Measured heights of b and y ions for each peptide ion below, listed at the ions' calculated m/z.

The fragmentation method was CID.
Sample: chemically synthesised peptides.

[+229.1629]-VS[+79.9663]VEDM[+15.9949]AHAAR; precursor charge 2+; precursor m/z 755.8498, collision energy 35
[317.193,0.01] [y3]
[329.239,0.04] [b1]
[454.252,0.02] [y4]
[496.237,0.02] [b2]
[525.289,0.02] [y5]
[595.305,0.01] [b3]
[672.325,0.13] [y6]
[724.348,1.00] [b4]
[787.352,0.05] [y7]
[839.375,0.07] [b5]
[916.394,0.05] [y8]
[986.410,0.01] [b6]
[1015.463,0.08] [y9]
[1057.447,0.01] [b7]
[1182.461,0.01] [y10]
[1194.506,0.01] [b8]
[1336.581,0.02] [b10]

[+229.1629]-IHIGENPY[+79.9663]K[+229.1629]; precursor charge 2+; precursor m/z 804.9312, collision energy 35
[343.254,0.19] [b1]
[376.276,0.15] [y1]
[447.256,0.01] [b6^2+]
[480.313,0.38] [b2]
[565.278,0.07] [y7^2+]
[593.397,0.40] [b3]
[619.305,0.04] [y2]
[633.808,0.24] [y8^2+]
[650.419,0.10] [b4]
[716.358,1.00] [y3]
[779.461,0.39] [b5]
[830.401,0.34] [y4]
[893.504,0.82] [b6]
[959.444,0.01] [y5]
[1016.465,0.61] [y6]
[1129.549,0.22] [y7]
[1233.587,0.05] [b8]
[1266.608,0.26] [y8]

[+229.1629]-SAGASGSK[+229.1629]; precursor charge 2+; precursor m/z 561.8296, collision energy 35
[304.184,0.01] [y4^2+]
[317.202,0.58] [b1]
[368.214,0.01] [y6^2+]
[376.276,0.44] [y1]
[388.239,0.53] [b2]
[403.732,0.02] [y7^2+]
[445.261,0.43] [b3]
[463.308,0.24] [y2]
[516.298,0.73] [b4]
[520.329,0.57] [y3]
[603.330,0.31] [b5]
[607.361,0.78] [y4]
[660.351,0.21] [b6]
[678.398,0.34] [y5]
[735.420,1.00] [y6]
[747.383,0.24] [b7]
[806.457,0.81] [y7]

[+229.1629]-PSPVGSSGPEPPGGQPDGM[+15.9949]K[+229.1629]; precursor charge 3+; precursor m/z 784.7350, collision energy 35
[376.276,0.03] [y1]
[396.710,0.05] [y5^2+]
[414.255,0.01] [b2]
[489.250,0.01] [y7^2+]
[566.287,0.02] [y9^2+]
[580.333,0.03] [y3]
[610.376,0.05] [b4]
[614.813,1.00] [y10^2+]
[667.398,0.01] [b5]
[679.335,0.02] [y11^2+]
[695.360,0.02] [y4]
[727.861,0.04] [y12^2+]
[754.430,0.06] [b6]
[756.372,0.07] [y13^2+]
[792.412,0.09] [y5]
[799.888,0.01] [y14^2+]
[841.462,0.03] [b7]
[871.914,0.02] [y16^2+]
[898.483,0.04] [b8]
[920.471,0.02] [y6]
[977.492,0.03] [y7]
[1124.578,0.36] [b10]
[1131.567,0.02] [y9]
[1228.619,0.03] [y10]
[1560.786,0.02] [b15]

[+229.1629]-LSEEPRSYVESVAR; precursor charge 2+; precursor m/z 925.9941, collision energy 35
[343.254,0.09] [b1]
[345.224,0.03] [y3]
[412.219,0.01] [y7^2+]
[430.286,0.08] [b2]
[432.257,0.33] [y4]
[455.735,0.01] [y8^2+]
[514.782,0.01] [b7^2+]
[533.786,0.04] [y9^2+]
[559.329,0.44] [b3]
[561.299,0.05] [y5]
[582.312,0.60] [y10^2+]
[596.314,0.01] [b8^2+]
[645.848,0.03] [b9^2+]
[646.833,0.11] [y11^2+]
[660.367,0.25] [y6]
[688.371,1.00] [b4]
[710.370,0.12] [b10^2+]
[711.355,0.02] [y12^2+]
[753.885,0.28] [b11^2+]
[754.871,0.12] [y13^2+]
[785.424,0.05] [b5]
[803.420,0.22] [b12^2+]
[823.431,0.12] [y7]
[838.938,0.51] [b13^2+]
[910.463,0.35] [y8]
[941.525,0.05] [b6]
[1028.557,0.06] [b7]
[1066.564,0.01] [y9]
[1163.617,0.70] [y10]
[1191.621,0.08] [b8]
[1290.689,0.05] [b9]
[1292.659,0.09] [y11]
[1419.732,0.37] [b10]
[1421.702,0.03] [y12]
[1506.764,0.01] [b11]
[1508.734,0.03] [y13]
[1605.832,0.04] [b12]
[1676.869,0.19] [b13]

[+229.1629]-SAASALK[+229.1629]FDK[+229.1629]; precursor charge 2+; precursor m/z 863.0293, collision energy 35
[317.202,0.05] [b1]
[376.276,0.61] [y1]
[388.239,0.08] [b2]
[459.276,0.10] [b3]
[491.303,0.06] [y2]
[544.347,0.06] [b7^2+]
[546.308,0.10] [b4]
[554.860,0.03] [y5^2+]
[590.379,0.04] [y6^2+]
[617.346,0.12] [b5]
[617.882,0.06] [b8^2+]
[633.895,0.07] [y7^2+]
[638.371,0.18] [y3]
[669.413,0.06] [y8^2+]
[675.395,0.93] [b9^2+]
[704.932,0.08] [y9^2+]
[730.430,0.12] [b6]
[995.629,0.16] [y4]
[1087.688,0.18] [b7]
[1108.713,0.12] [y5]
[1179.750,0.09] [y6]
[1234.756,0.08] [b8]
[1266.782,0.14] [y7]
[1337.819,0.08] [y8]
[1349.783,1.00] [b9]
[1408.856,0.07] [y9]

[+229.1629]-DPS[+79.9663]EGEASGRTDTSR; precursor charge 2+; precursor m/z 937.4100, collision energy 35
[345.197,0.28] [b1]
[363.199,0.05] [y3]
[716.789,1.00] [y13^2+]
[738.291,0.02] [b4]
[756.314,0.02] [b12^2+]
[765.315,0.09] [y14^2+]
[792.396,0.01] [y7]
[795.312,0.01] [b5]
[879.428,0.24] [y8]
[924.355,0.01] [b6]
[950.465,0.02] [y9]
[1136.529,0.03] [y11]
[1432.570,0.11] [y13]
[1511.621,0.04] [b12]
[1529.623,0.23] [y14]

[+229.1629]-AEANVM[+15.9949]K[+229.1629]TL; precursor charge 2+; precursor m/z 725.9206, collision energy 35
[301.207,0.29] [b1]
[430.250,0.71] [b2]
[501.287,0.27] [b3]
[575.821,0.05] [y8^2+]
[590.407,0.25] [y3]
[609.849,0.51] [b7^2+]
[615.330,0.45] [b4]
[660.373,1.00] [b8^2+]
[714.398,0.38] [b5]
[737.443,0.18] [y4]
[836.511,0.11] [y5]
[861.434,0.12] [b6]
[950.554,0.23] [y6]
[1021.591,0.44] [y7]
[1150.634,0.24] [y8]

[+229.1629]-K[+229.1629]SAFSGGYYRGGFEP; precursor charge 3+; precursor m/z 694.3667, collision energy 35
[294.218,0.05] [b1^2+]
[337.734,0.05] [b2^2+]
[373.252,0.12] [b3^2+]
[446.786,0.11] [b4^2+]
[490.302,0.10] [b5^2+]
[506.225,0.03] [y5]
[518.813,0.06] [b6^2+]
[523.241,0.03] [y9^2+]
[547.324,0.10] [b7^2+]
[551.751,0.01] [y10^2+]
[587.428,0.05] [b1]
[595.267,0.03] [y11^2+]
[628.856,0.09] [b8^2+]
[662.326,1.00] [y6]
[668.801,0.04] [y12^2+]
[674.460,0.06] [b2]
[710.387,0.08] [b9^2+]
[745.497,0.03] [b3]
[788.438,0.04] [b10^2+]
[825.389,0.04] [y7]
[845.459,0.04] [b12^2+]
[892.566,0.04] [b4]
[918.994,0.05] [b13^2+]
[983.515,0.35] [b14^2+]
[988.452,0.03] [y8]
[1045.474,0.05] [y9]
[1102.495,0.06] [y10]
[1189.527,0.08] [y11]
[1336.596,0.04] [y12]
[1494.665,0.03] [y14]

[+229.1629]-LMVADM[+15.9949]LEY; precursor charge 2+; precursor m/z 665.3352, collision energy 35
[311.124,0.29] [y2]
[343.254,0.14] [b1]
[474.295,0.29] [b2]
[573.363,0.57] [b3]
[644.400,0.43] [b4]
[757.307,0.29] [y6]
[759.427,0.14] [b5]
[906.463,1.00] [b6]
[987.416,0.14] [y8]
[1019.547,0.86] [b7]
[1148.589,0.43] [b8]

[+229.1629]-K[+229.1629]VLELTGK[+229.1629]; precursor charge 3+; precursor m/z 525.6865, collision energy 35
[267.676,0.01] [y3^2+]
[294.218,0.10] [b1^2+]
[343.752,0.18] [b2^2+]
[376.276,0.07] [y1]
[400.294,0.28] [b3^2+]
[433.297,0.25] [y2]
[464.815,1.00] [b4^2+]
[521.357,0.03] [b5^2+]
[534.345,0.28] [y3]
[571.881,0.21] [b6^2+]
[587.428,0.02] [b1]
[600.392,0.04] [b7^2+]
[647.429,0.27] [y4]
[686.497,0.02] [b2]
[776.472,0.16] [y5]
[799.581,0.01] [b3]
[889.556,0.09] [y6]
[928.623,0.04] [b4]
[988.624,0.04] [y7]
[1041.707,0.02] [b5]